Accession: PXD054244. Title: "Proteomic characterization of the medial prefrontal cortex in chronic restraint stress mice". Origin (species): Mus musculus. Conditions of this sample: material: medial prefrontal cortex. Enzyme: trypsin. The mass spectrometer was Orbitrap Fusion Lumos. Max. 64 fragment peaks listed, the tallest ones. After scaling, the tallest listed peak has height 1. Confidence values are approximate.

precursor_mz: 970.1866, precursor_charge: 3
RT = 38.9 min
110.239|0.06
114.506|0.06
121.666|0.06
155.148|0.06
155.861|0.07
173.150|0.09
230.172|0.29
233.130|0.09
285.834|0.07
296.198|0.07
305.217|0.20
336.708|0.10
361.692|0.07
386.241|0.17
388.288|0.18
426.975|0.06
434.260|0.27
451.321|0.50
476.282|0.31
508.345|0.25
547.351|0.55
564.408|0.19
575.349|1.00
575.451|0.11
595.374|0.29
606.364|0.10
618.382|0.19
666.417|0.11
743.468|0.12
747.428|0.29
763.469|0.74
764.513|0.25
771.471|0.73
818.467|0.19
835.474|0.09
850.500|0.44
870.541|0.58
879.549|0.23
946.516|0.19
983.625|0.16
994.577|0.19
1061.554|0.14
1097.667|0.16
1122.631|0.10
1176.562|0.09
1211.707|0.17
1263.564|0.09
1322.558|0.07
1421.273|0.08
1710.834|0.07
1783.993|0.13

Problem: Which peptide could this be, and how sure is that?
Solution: (+304.21)-GNVPVVLNNPYSENEQSPASGK(+304.21)
Probability: 0.99

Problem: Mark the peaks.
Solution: {"296.20": "int VPV", "305.22": "tag ion", "451.32": "y1", "476.28": "b2", "508.35": "y2", "547.35": "a3", "575.35": "b3", "595.37": "y3", "666.42": "y4", "763.47": "y5", "771.47": "b5", "850.50": "y6", "870.54": "b6", "983.63": "b7", "1097.67": "b8", "1211.71": "b9"}
Probably co-isolated: (+304.21)-ELAEAQDDSILK(+304.21) (2+, m/z 970.55): y2 564.41, b3 618.38, b4 747.43, b5 818.47, y5 879.55, b6 946.52, y6 994.58, b7 1061.55, y7 1122.63